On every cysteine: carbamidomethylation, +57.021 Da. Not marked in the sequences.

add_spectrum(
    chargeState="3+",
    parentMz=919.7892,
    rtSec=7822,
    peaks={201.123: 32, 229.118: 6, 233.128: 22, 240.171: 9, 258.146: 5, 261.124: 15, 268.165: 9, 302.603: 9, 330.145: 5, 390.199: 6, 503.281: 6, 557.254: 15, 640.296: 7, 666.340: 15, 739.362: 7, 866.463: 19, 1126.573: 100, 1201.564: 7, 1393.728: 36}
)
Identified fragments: 390.199: y3 | 503.281: y4 | 666.340: y5 | 866.463: y7 | 1126.573: y9 | 1393.728: y12 | 229.118: b2 | 557.254: b6 | 1201.564: b12 | 640.296: b7-H2O | 739.362: b8-H2O | 201.123: a2 | 258.146: a3 | 233.128: int(YP-CO) | 261.124: int(YP) | 268.165: int(PGL)
Possible sequences:
1) DLGDGVTVDSIEYPGLPYSLYLNEK 0.90
Modifications: none | Molecular formula: C125H189N27O43 | Precursor error: +0.9 ppm | Intensity explained: 93% | Cleavages seen: 9 of 24 | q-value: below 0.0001

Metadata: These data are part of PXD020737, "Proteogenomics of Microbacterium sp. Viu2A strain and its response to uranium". Biological source: Microbacterium sp. Experimental condition: strain: Viu2A. Protease for the digest: trypsin. Spectrometer: Q Exactive HF.